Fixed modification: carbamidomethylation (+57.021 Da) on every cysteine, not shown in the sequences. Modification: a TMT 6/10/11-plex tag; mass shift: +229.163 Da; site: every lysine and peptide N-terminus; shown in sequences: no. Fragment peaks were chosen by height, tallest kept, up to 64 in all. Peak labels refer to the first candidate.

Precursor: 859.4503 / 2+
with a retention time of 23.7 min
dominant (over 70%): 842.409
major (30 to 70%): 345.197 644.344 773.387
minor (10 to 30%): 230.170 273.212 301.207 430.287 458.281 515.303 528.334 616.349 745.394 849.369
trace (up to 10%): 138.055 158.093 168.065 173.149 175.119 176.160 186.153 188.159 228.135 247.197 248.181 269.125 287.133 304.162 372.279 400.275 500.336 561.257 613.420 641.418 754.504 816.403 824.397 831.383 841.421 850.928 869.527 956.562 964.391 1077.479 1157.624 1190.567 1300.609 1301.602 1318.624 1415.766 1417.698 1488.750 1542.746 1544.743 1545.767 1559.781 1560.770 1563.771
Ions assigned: 175.119 -> y1+ +R; 304.162 -> y2+ +E; 561.257 -> y4+ +QE; 849.369 -> y7+ +SSN; 964.391 -> y8+ +D; 1077.479 -> y9+ +L; 1190.567 -> y10+ +L; 1318.624 -> y11+ +Q; 1417.698 -> y12+ +V; 301.207 -> b1+ +A; 400.275 -> b2+ +V; 528.334 -> b3+ +Q; 641.418 -> b4+ +L; 754.504 -> b5+ +L; 869.527 -> b6+ +D; 956.562 -> b7+ +S; 1157.624 -> b9+ +SN; 158.093 -> y1-NH3+; 287.133 -> y2-NH3+; 1300.609 -> y11-H2O+; 1301.602 -> y11-NH3+; 273.212 -> a1+; 372.279 -> a2+; 500.336 -> a3+; 613.420 -> a4+; 850.928 -> precursor-NH3++; 230.170 -> cleaved tag
Plausible peptides:
1. AVQLLDSSNQEER, probability 99%
Modified residues: only the fixed ones
Calculated monoisotopic mass: 1716.8845 Da
Error: +0.9 ppm
Matched intensity: 35%
Cleavages seen: 10 of 12
Source protein: Inter-alpha-trypsin inhibitor heavy chain H4 (ITIH4, Q14624)
Protein positions: 359-371
Measured neutral mass: 1716.886 Da
Order not fixed by the main ion series: S8-N9, Q10-E11

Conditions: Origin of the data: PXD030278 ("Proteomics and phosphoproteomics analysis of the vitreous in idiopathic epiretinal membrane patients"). Sample species: Homo sapiens. Recorded for this sample: material: vitreous humor. Enzyme used for proteolysis: trypsin. MS/MS on Orbitrap Exploris 480, fragmentation by HCD.